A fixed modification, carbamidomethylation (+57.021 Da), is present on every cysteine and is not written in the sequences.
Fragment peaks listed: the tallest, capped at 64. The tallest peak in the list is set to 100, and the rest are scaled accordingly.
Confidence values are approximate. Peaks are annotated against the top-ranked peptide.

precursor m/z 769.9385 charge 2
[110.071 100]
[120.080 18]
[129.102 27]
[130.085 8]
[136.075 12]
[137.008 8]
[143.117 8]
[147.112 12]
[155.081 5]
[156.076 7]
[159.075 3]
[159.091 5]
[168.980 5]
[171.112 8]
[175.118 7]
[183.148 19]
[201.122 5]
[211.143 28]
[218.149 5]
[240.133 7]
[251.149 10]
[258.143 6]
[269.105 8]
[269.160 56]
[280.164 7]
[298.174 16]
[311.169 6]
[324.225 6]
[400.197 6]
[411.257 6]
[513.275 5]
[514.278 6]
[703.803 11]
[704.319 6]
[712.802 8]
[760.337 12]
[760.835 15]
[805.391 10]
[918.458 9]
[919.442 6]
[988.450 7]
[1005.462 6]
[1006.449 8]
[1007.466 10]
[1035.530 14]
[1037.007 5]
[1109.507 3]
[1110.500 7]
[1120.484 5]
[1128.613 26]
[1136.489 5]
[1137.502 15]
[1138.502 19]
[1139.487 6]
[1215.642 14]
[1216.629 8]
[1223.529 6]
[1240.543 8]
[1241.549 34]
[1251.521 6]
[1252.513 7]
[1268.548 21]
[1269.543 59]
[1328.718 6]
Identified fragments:
129.10 → y(1)-H2O
130.09 → y(1)-NH3
147.11 → y(1)
183.15 → a(2)
201.12 → y(2)-NH3
211.14 → b(2)
218.15 → y(2)
324.23 → b(3)
411.26 → b(4)
805.39 → y(7)
1128.61 → y(10)
1215.64 → y(11)
1328.72 → y(12)
Best candidate: LPLSPIITLEEDAK
Est. probability: 0.90
Elemental formula: C70H119N15O23
Precursor mass error: +1.4 ppm
Matched intensity: 21%
Bond coverage: 6 of 13
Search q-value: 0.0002
Residues the ladder does not order: L1-P2, P5-I7, T8-D12

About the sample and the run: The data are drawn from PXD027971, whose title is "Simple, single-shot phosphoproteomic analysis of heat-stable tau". Species in the dataset: Macaca mulatta and Rattus norvegicus. Conditions of this sample: material: dorsolateral prefrontal cortex; time: 25.3 years of age; age group: aged; extract: heat-stable fraction, total lysate (unenriched). Digestion enzyme: trypsin. Analysis was carried out on Q Exactive.